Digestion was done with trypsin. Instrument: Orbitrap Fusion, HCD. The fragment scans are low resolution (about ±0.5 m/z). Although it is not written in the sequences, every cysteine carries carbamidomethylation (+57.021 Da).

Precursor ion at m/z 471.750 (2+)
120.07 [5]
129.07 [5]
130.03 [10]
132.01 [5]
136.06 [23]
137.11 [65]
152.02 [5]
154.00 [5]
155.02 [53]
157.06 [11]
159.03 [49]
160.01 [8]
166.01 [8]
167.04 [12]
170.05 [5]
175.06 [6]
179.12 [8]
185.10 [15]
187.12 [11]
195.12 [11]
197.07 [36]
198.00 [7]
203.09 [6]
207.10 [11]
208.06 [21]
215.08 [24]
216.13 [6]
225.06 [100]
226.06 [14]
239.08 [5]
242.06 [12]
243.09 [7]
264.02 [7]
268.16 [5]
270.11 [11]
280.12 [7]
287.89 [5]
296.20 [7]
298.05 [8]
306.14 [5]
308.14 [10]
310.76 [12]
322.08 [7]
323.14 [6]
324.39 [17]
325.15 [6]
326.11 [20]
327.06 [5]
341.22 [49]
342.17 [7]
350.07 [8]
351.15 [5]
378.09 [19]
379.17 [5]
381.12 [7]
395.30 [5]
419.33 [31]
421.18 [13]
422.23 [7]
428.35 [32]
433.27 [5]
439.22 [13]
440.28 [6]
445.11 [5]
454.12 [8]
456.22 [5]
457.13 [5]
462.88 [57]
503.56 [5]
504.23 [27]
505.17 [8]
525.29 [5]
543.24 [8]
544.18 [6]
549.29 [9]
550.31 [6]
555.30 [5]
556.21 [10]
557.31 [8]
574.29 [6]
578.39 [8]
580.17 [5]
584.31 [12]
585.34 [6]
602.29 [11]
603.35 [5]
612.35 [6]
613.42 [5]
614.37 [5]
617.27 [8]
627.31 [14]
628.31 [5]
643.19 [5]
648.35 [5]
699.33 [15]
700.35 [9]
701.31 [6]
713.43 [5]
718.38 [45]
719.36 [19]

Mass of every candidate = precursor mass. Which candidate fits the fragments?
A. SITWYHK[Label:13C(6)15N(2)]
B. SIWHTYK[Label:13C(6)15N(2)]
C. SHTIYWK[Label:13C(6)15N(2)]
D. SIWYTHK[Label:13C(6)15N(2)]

Option C.

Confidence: 0.99
Peak assignments: 155.02 (y1), 341.22 (y2), 504.23 (y3), 617.27 (y4), 718.38 (y5), 428.35 (y6(2+)), 225.06 (b2), 326.11 (b3), 439.22 (b4), 602.29 (b5), 137.11 (y1-18), 207.10 (b2-18), 308.14 (b3-18), 421.18 (b4-18), 584.31 (b5-18), 197.07 (a2), 298.05 (a3), 462.88 (p-18(2+)), 136.06 (imm(Y)), 159.03 (imm(W)), 505.17 (y3 isotope), 585.34 (b5-18 isotope), 603.35 (b5 isotope), 719.36 (y5 isotope)